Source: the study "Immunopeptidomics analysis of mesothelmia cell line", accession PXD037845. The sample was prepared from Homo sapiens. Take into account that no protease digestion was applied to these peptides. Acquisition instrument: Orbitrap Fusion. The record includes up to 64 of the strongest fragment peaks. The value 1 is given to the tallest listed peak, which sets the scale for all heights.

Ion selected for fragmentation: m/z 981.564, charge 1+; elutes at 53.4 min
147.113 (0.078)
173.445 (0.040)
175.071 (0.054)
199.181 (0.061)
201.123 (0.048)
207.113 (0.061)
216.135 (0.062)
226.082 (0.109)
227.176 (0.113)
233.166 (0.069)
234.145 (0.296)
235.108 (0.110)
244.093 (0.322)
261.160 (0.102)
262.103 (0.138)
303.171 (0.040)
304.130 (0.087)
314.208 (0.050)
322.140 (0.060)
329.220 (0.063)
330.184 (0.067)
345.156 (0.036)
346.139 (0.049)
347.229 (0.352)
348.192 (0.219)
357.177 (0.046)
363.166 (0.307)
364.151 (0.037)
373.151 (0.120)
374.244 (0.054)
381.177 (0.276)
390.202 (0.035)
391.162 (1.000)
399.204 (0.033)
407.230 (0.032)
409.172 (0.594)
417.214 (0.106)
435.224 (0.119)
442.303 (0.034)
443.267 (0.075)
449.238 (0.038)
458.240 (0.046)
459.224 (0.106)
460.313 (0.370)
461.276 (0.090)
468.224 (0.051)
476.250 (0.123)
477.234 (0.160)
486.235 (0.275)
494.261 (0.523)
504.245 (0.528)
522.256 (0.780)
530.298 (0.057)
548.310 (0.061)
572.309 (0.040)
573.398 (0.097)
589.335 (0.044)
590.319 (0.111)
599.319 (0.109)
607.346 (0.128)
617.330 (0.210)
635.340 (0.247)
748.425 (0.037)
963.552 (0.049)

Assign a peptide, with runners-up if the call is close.
FISSSILSK
Confidence: very strong, 99%

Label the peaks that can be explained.
y1 at 147.113; y2-H2O at 216.135; a2 at 233.166; y2 at 234.145; int SSS-H2O at 244.093; b2 at 261.160; int SSS at 262.103; int SIL at 314.208; y3-H2O at 329.220; y3 at 347.229; b3 at 348.192; a4 at 407.230; b4-H2O at 417.214; b4 at 435.224; y4-H2O at 442.303; y4 at 460.313; a5 at 494.261; b5-H2O at 504.245; b5 at 522.256; a6 at 607.346; b6-H2O at 617.330; b6 at 635.340; b7 at 748.425; p-H2O at 963.552

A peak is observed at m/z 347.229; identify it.
The peak at m/z 347.229 is the ion y3, which here means the last 3 residues (LSK), charge 1+.

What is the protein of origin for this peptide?
Zinc finger protein 486 (ZNF486, Q96H40), residues 331 to 339.

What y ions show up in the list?
y1, y2, y3 and y4.

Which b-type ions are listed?
b2, b3, b4, b5, b6 and b7.